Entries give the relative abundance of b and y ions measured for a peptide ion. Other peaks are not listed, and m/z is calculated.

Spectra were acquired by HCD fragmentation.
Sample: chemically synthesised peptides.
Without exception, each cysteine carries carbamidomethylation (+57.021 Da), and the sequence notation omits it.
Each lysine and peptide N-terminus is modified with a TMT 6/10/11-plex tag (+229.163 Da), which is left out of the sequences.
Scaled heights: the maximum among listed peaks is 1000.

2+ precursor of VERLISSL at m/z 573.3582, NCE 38
1. 132.102 775 (y1)
2. 219.134 1000 (y2)
3. 306.166 300 (y3)
4. 329.239 550 (b1)
5. 364.237 375 (b4++)
6. 420.779 475 (b5++)
7. 458.281 500 (b2)
8. 464.295 625 (b6++)
9. 507.811 925 (b7++)
10. 614.382 125 (b3)
11. 688.435 400 (y6)
12. 727.466 75 (b4)
13. 817.478 350 (y7)
14. 840.550 75 (b5)
15. 927.582 100 (b6)

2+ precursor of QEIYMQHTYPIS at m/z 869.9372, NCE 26
1. 110.071 92 (Imm-H)
2. 316.187 367 (y3)
3. 479.250 184 (y4)
4. 487.271 71 (b2)
5. 580.298 306 (y5)
6. 600.355 92 (b3)
7. 630.816 1000 (b8++)
8. 712.348 888 (b9++)
9. 717.357 82 (y6)
10. 760.874 255 (b10++)
11. 763.419 143 (b4)
12. 817.416 643 (b11++)
13. 894.459 173 (b5)
14. 1022.518 541 (b6)
15. 1159.577 255 (b7)
16. 1260.624 296 (b8)
17. 1423.688 326 (b9)

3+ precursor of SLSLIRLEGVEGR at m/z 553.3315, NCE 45
1. 175.119 510 (y1)
2. 232.140 1000 (y2)
3. 317.202 290 (b1)
4. 361.183 110 (y3)
5. 430.286 350 (b2)
6. 450.297 130 (b6++)
7. 458.254 30 (y8++)
8. 460.251 50 (y4)
9. 506.839 20 (b7++)
10. 514.796 20 (y9++)
11. 517.318 820 (b3)
12. 571.361 160 (b8++)
13. 599.871 240 (b9++)
14. 614.854 40 (y11++)
15. 630.402 670 (b4)
16. 646.315 300 (y6)
17. 649.406 60 (b10++)
18. 671.396 40 (y12++)
19. 713.927 40 (b11++)
20. 743.486 160 (b5)
21. 759.400 380 (y7)
22. 1028.585 10 (y9)
23. 1141.714 20 (b8)
24. 1198.736 20 (b9)